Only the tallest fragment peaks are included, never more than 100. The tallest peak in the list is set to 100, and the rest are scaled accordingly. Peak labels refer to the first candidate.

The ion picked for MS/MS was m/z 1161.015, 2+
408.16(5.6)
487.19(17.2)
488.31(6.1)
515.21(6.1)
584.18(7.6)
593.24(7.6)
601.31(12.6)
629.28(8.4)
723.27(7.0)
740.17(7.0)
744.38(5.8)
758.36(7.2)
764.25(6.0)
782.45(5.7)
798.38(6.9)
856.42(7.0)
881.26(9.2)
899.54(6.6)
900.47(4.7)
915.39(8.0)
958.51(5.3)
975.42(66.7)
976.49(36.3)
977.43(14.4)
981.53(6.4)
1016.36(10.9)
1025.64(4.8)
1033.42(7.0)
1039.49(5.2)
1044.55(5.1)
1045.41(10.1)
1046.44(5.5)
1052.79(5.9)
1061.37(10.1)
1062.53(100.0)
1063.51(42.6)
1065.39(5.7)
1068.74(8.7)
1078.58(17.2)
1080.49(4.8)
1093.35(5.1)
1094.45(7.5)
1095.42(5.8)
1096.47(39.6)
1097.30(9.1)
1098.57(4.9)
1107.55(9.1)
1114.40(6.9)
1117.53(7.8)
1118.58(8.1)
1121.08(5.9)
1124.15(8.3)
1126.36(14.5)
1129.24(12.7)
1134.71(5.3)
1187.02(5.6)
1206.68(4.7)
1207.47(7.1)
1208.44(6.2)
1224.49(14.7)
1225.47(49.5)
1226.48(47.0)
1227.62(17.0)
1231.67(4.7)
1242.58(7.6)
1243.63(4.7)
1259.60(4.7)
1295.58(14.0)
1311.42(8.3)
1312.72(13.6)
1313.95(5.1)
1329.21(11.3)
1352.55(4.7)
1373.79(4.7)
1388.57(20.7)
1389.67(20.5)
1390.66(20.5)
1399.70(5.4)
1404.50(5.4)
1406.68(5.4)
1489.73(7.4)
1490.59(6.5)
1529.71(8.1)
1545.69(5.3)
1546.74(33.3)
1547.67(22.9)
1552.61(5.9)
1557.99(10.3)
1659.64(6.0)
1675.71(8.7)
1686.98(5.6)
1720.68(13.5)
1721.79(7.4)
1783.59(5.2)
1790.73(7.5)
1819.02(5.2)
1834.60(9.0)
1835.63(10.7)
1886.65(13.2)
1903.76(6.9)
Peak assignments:
487.19: y4
601.31: y5
764.25: y6
975.42: y8
1062.53: y9
1225.47: y10
1388.57: y11
1489.73: y12
1546.74: y13
1675.71: y14
1016.36: y17²⁺
1096.47: b9
1259.60: b10
1720.68: b14
1834.60: b15
584.18: y5-NH3
1045.41: y9-NH3
1207.47: y10-H2O
515.21: b4-NH3
629.28: b5-NH3
758.36: b6-NH3
915.39: b8-H2O
1242.58: b10-NH3
1529.71: y13-NH3 or a13
488.31: y4 isotope
976.49: y8 isotope
1046.44: y9-NH3 isotope
1063.51: y9 isotope
1097.30: b9 isotope
1226.48: y10 isotope
1243.63: b10-NH3 isotope
1389.67: y11 isotope
1490.59: y12 isotope
1547.67: y13 isotope
1721.79: b14 isotope
1835.63: b15 isotope
Putative IDs: {"(fo)-FNKNNEGTYYSPNYNPQSR": 0.85}
Modifications: formylation on the N-terminus; Monoisotopic mass: 2320.0145 Da; Explained intensity: 58%; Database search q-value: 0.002; Protein match: Ceruloplasmin (CP, P00450); Taxon: Homo sapiens; Residues whose order the peaks leave open: F1-N2, K3-N5, P12-N13, P16-R19

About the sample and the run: Species sampled: Homo sapiens. Recorded for this sample: material: blood plasma, immunodepleted of 14 abundant proteins. Digestion: trypsin. Fragment spectra were generated by CID and measured on LTQ Orbitrap Elite. The fragment scans are low resolution (about ±0.5 m/z).